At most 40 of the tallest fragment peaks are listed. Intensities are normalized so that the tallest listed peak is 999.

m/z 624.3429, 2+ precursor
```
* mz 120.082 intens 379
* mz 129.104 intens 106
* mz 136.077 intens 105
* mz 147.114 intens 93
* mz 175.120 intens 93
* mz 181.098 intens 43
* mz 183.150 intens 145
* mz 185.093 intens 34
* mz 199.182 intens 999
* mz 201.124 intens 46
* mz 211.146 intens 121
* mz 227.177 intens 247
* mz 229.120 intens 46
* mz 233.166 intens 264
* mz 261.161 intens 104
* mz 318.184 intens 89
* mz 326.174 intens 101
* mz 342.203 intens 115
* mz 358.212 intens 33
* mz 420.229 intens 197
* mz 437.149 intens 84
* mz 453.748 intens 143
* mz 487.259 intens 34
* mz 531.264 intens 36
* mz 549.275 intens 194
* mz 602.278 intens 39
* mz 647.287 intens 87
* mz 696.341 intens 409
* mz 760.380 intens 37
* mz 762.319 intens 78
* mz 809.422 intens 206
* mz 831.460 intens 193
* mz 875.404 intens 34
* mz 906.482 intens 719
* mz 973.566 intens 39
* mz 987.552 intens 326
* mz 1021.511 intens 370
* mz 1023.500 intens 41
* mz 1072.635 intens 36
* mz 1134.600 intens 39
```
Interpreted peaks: 120.082: Imm-F; 129.104: y1-H2O; 147.114: y1; 183.150: int. PL-CO; 199.182: a2; 201.124: int. ID-CO; 211.146: int. PL; 227.177: b2; 229.120: int. ID; 233.166: int. LF-CO; 261.161: int. LF; 326.174: int. IDP; 342.203: b3; 358.212: int. PLF; 420.229: y3; 437.149: int. FEC[+57.0215]; 453.748: y7++; 487.259: int. PLFE; 531.264: y4-H2O; 549.275: y4; 647.287: int. PLFEC[+57.0215]; 696.341: y5; 760.380: int. PLFEC[+57.0215]L; 809.422: y6; 906.482: y7; 1021.511: y8; 1134.600: y9
Best match: LIDPLFEC[+57.0215]LK
ID confidence: 0.99
Other candidates: none
PTMs: carbamidomethylation on C8; Molecular formula: C58H94N12O16S; Monoisotopic mass: 1246.6631 Da; Intensity explained: 82%; Backbone bonds with an ion: 8 of 9; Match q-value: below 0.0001

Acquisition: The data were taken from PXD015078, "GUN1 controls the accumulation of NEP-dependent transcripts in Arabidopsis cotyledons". Sample species: Arabidopsis thaliana. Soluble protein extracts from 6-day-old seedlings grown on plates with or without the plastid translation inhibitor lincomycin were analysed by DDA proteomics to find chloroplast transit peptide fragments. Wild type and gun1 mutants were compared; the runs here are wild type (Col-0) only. Cleaved with trypsin. Instrument = Q Exactive.